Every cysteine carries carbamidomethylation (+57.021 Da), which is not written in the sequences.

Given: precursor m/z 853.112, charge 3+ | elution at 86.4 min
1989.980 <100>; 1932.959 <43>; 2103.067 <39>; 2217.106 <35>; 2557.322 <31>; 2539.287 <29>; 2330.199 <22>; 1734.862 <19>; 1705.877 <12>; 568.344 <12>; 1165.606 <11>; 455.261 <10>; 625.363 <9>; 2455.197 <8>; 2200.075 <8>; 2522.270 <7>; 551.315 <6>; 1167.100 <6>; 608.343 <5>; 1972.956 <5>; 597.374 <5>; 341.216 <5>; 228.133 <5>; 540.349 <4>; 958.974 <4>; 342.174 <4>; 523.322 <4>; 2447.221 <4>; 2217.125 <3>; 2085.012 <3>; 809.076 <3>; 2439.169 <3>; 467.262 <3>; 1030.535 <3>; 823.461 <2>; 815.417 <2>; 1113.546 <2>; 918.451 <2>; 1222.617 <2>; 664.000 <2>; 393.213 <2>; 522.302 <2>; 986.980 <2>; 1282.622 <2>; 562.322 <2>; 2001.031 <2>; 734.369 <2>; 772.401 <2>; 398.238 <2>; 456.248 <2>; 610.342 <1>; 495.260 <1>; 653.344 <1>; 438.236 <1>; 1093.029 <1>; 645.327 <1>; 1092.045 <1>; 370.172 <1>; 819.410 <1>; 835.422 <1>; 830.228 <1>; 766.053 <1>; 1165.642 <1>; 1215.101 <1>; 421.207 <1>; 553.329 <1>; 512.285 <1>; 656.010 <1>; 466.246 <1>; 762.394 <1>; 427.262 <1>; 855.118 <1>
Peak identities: 522.302 -> y4, 653.344 -> y5, 1030.535 -> y8, 1282.622 -> y10, 819.410 -> y13^2+, 1734.862 -> y14, 918.451 -> y15^2+, 1932.959 -> y16, 1989.980 -> y17, 2103.067 -> y18, 2217.106 -> y19, 2330.199 -> y20, 1165.606 -> y20^2+, 1222.617 -> y21^2+, 815.417 -> y21^3+, 228.133 -> b2, 341.216 -> b3, 455.261 -> b4, 568.344 -> b5, 625.363 -> b6, 823.461 -> b8, 1092.045 -> b19^2+, 1972.956 -> y17-NH3, 986.980 -> y17-NH3^2+, 2200.075 -> y19-NH3, 438.236 -> b4-NH3, 551.315 -> b5-NH3, 608.343 -> b6-NH3, 540.349 -> a5, 597.374 -> a6, 2557.322 -> precursor, 342.174 -> int(NLN), 398.238 -> int(LNLG)
Putative IDs:
  INLNLGPTPIQNHDLTYMFLSR | secure
Mods: none; Molecular formula: C115H181N31O33S; Calculated mass: 2556.3159 Da; Intensity explained: 76%; Backbone bonds with an ion: 14 of 21; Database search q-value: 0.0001; Neutral mass: 2556.314 Da

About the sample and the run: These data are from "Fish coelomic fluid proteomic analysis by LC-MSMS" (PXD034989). The enzyme used for digestion was trypsin. Which instrument? timsTOF Pro.